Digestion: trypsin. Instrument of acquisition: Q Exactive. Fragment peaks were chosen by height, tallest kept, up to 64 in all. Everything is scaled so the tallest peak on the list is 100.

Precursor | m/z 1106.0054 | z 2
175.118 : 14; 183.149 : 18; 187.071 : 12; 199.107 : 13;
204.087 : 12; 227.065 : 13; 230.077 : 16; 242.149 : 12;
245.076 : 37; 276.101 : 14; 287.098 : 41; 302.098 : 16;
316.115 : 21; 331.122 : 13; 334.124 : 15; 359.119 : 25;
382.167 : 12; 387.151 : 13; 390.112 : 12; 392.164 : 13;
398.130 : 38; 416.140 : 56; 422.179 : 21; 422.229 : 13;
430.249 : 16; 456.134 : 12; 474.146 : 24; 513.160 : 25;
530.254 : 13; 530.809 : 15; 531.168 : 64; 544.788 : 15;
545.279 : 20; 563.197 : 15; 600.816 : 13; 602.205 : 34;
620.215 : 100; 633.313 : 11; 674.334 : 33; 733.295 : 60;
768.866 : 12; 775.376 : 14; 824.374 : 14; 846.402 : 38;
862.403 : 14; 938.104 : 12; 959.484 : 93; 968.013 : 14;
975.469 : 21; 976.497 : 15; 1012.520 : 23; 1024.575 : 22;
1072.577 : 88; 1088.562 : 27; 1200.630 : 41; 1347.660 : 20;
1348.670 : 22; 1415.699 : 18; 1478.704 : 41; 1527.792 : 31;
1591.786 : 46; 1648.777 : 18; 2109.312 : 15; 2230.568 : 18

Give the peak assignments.
187.071	y(2)-H2O+
227.065	DE-H2O internal
230.077	GGD internal
242.149	IQ internal
245.076	DE internal
276.101	QM(ox) internal
287.098	GGGD internal
302.098	GDE internal
316.115	y(3)-H2O+
334.124	y(3)+
359.119	GGDE internal
392.164	M(ox)MI internal
430.249	b(4)+
545.279	b(5)+
563.197	y(6)+
600.816	b(11)++
602.205	y(7)-H2O+
620.215	y(7)+
674.334	b(12)++
733.295	y(8)+
775.376	b(7)+
846.402	b(8)+
959.484	b(9)+
1072.577	b(10)+
1200.630	b(11)+
1347.660	b(12)+
1348.670	b(12)+ iso1
1478.704	b(13)+
1527.792	b(14)-CH4SO+
1591.786	b(14)+

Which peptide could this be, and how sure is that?
KGMIDTEALIQM(ox)MIGGGDEDA
Estimated confidence: confident

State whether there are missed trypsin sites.
Cleavage was missed after K1, for a total of 1.

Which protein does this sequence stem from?
Myosin regulatory light chain 2 (LOC103515034, A0A3Q0J580), residues 111 to 131.

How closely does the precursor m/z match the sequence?
The error is +2.6 ppm relative to the theoretical m/z of 1106.0025.

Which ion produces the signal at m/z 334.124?
The signal at m/z 334.124 corresponds to y(3)+, namely the last 3 residues (EDA), charge 1+.